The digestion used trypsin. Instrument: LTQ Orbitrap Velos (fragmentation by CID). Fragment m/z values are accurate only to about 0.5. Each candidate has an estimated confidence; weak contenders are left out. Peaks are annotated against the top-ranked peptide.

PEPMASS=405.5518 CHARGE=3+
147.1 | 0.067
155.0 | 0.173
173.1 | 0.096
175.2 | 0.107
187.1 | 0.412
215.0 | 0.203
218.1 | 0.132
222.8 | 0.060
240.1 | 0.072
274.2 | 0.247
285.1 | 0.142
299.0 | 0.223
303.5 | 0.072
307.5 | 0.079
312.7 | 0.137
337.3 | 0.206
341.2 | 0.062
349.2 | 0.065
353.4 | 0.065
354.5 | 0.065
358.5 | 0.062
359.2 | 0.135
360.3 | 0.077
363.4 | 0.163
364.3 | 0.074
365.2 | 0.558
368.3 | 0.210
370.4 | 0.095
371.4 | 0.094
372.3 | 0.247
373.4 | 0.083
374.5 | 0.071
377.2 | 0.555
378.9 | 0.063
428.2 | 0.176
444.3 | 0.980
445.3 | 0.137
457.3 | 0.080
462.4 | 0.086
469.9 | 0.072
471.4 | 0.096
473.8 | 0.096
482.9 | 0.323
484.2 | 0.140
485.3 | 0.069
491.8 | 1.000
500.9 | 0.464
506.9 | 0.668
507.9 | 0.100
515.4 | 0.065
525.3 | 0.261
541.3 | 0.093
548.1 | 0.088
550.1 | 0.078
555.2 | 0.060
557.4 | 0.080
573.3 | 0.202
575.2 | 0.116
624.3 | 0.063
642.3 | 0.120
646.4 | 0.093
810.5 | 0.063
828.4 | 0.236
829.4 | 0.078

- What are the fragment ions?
  175.2  y1
274.2  y2
312.7  b7²⁺
368.3  b8-H2O²⁺
377.2  b8²⁺
428.2  b5
444.3  y4-H2O
445.3  y4-H2O M+1
462.4  y4 or b10-H2O²⁺
471.4  b10²⁺
506.9  y10-H2O²⁺
573.3  y5-H2O
624.3  b7

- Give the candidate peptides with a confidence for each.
  LAGEGVPESTVR (0.98)

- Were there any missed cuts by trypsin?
  Missed cleavages: none.

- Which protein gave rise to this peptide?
  MAPKKK19 (At5g67080, A0A178UB74), residues 100 to 111 (other genes whose proteins hold it: 1).